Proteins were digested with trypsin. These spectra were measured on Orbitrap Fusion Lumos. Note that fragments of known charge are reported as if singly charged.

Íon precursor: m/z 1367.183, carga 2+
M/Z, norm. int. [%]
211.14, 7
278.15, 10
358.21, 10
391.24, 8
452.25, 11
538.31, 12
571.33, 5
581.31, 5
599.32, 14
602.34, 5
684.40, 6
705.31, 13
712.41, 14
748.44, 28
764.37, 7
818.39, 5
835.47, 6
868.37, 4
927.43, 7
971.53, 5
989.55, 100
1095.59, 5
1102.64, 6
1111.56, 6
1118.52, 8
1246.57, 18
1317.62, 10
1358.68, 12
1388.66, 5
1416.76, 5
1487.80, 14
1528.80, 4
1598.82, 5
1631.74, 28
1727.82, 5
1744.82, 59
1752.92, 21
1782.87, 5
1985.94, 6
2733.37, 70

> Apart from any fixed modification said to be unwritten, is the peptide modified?
No, there is none to report.

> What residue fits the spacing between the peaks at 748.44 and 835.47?
The observed gap, 87.03, agrees with the residue mass of serine (S), 87.03.

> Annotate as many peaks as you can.
278.15: y2 +MK
391.24: y3 +I
538.31: y4 +F
748.44: y6 +PI
835.47: y7 +S
989.55: y9 +PG
1102.64: y10 +I
1416.76: y13 +ANE
1487.80: y14 +A
1752.92: y16 +HQ
705.31: b6
818.39: b7 +L
1118.52: b9 +YH
1246.57: b10 +Q
1317.62: b11 +A
1388.66: b12 +A
1631.74: b14 +NE
1744.82: b15 +I
1985.94: b18 +PGS
971.53: y9-H2O
1598.82: y15-NH3
1358.68: precursor-NH3++
2733.37: precursor
211.14: int(IP)
358.21: int(PIF)
452.25: int(PGSPI)
599.32: int(PGSPIF)
602.34: int(PIFIM)

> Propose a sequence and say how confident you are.
EEDFIALYHQAANEIPGSPIFIMK
Confidence in the match: 99%

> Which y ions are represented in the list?
y2, y3, y4, y6, y7, y9, y10, y13, y14 and y16.

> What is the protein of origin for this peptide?
Acetyl-CoA carboxylase (ACC1, Q00955), residues 268 to 291.